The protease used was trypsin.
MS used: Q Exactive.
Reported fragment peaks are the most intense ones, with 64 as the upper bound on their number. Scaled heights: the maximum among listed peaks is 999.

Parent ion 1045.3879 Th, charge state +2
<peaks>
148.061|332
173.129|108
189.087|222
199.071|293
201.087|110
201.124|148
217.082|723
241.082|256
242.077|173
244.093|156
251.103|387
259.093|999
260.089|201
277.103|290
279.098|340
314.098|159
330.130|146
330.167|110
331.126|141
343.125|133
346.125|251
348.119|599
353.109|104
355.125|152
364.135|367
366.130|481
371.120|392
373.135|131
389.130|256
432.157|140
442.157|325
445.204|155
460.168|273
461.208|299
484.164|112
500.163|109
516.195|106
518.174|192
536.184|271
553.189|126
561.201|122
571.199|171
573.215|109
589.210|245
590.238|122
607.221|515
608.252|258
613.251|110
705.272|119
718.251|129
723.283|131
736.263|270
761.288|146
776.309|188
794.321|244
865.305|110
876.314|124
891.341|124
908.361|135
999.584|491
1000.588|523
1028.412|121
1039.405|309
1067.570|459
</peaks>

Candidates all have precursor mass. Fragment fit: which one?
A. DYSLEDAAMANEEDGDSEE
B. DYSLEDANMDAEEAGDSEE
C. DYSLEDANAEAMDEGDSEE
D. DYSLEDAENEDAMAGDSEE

B, which is DYSLEDANMDAEEAGDSEE. b and y ions matched: 9 for A, 14 for B, 10 for C and 10 for D.

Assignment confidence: secure
Ions assigned: {"y1": 148.061, "y2": 277.103, "y3": 364.135, "y5": 536.184, "y6": 607.221, "y7": 736.263, "y8": 865.305, "b2": 279.098, "b3": 366.130, "b5": 608.252, "b6": 723.283, "b7": 794.321, "b8": 908.361, "b9": 1039.405, "y2-18": 259.093, "y3-18": 346.125, "y5-18": 518.174, "y6-18": 589.210, "y7-18": 718.251, "b3-18": 348.119, "b4-18": 461.208, "b6-18": 705.272, "b7-18": 776.309, "b8-17": 891.341, "a2": 251.103, "int. SL-28": 173.129, "int. SE-28": 189.087, "int. SE-18": 199.071, "int. AE": 201.087, "int. SL": 201.124, "int. SE": 217.082, "int. GDS-18": 242.077, "int. AGD": 244.093, "int. GDS": 260.089, "int. AEE": 330.130, "int. SLE": 330.167, "int. AGDS": 331.126, "int. EAGD": 373.135, "int. GDSE": 389.130, "int. DANM": 432.157}